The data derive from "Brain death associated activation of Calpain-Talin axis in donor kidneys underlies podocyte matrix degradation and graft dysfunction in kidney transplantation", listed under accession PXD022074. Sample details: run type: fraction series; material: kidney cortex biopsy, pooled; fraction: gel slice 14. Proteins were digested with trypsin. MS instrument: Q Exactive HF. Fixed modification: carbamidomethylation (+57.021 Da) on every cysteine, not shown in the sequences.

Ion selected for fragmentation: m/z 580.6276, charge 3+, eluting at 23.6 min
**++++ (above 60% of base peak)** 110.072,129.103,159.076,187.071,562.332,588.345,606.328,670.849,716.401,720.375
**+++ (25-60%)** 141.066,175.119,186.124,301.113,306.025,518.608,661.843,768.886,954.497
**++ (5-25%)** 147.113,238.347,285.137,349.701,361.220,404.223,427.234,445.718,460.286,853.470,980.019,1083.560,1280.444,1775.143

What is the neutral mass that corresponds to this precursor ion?
Multiplying (m/z − 1.00728) by 3 gives a neutral mass of 1738.861 Da.

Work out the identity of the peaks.
175.12 = y_1, 361.22 = y_3, 460.29 = y_4, 588.35 = y_5, 716.40 = y_6, 853.47 = y_7, 427.23 = y_7²⁺, 954.50 = y_8, 1083.56 = y_9, 606.33 = y_10²⁺, 670.85 = y_11²⁺, 720.38 = y_12²⁺, 518.61 = y_13³⁺, 187.07 = b_2, 301.11 = b_3, 349.70 = y_6-H2O²⁺, 661.84 = y_11-H2O²⁺, 768.89 = y_13-NH3²⁺, 159.08 = a_2, 110.07 = imm H

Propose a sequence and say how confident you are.
GENVEKETHQQVVSR
Est. probability: 99%